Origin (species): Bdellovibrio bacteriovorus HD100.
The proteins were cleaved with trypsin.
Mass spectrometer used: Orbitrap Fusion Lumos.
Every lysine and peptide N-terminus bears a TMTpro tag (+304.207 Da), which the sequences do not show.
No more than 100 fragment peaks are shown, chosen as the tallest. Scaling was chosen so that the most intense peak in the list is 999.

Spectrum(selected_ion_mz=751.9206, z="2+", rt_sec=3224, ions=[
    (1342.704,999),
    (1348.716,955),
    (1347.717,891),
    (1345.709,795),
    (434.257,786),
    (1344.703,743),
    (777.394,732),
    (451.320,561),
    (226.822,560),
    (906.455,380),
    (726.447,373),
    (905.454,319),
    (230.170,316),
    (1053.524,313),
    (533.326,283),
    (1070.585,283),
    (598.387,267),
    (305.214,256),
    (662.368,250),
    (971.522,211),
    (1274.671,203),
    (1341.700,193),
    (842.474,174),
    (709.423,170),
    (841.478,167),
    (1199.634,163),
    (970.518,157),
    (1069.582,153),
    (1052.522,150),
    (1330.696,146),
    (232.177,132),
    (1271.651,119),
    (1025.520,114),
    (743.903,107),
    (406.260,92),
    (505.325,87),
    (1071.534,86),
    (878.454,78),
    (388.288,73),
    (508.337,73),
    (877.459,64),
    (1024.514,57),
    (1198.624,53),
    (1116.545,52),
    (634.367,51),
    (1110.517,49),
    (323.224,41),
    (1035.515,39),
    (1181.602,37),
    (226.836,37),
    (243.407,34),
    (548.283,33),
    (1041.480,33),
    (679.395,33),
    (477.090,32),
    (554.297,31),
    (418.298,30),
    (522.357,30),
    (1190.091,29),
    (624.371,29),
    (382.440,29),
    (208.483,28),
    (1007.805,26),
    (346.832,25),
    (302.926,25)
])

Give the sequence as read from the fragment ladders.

The precursor sits at m/z 751.9206 with charge 2+, so the neutral mass is 1501.827 Da.

y ions, from the C-terminus, starting at water plus a proton (19.018):
y1 451.320: +432.302 = K(+304.21)
y2 598.387: +147.067 = F
y3 726.447: +128.060 = Q
y4 841.478: +115.031 = D
y5 970.518: +129.040 = E
y6 1069.582: +99.064 = V
Spacing between the final y ion and MH+: 433.25 = E with the terminal +304.21

Reading from the N-terminal end, the b series starts at a proton (1.007):
b1 434.257: +433.250 = E with the terminal +304.21
b2 533.326: +99.069 = V
b3 662.368: +129.042 = E
b4 777.394: +115.026 = D
b5 905.454: +128.060 = Q
b6 1052.522: +147.068 = F
The gap from the last b ion to the whole peptide (MH+, less water) is 432.30, which corresponds to K(+304.21)

Record: peptide EVEDQFK, matched; mass 1501.827 Da, calculated.

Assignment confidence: secure
Interpreted peaks:
451.320	y1
598.387	y2
726.447	y3
841.478	y4
970.518	y5
1069.582	y6
434.257	b1
533.326	b2
662.368	b3
777.394	b4
905.454	b5
1052.522	b6
709.423	y3-NH3
406.260	a1
505.325	a2
634.367	a3
877.459	a5
305.214	tag ion
842.474	y4 iso1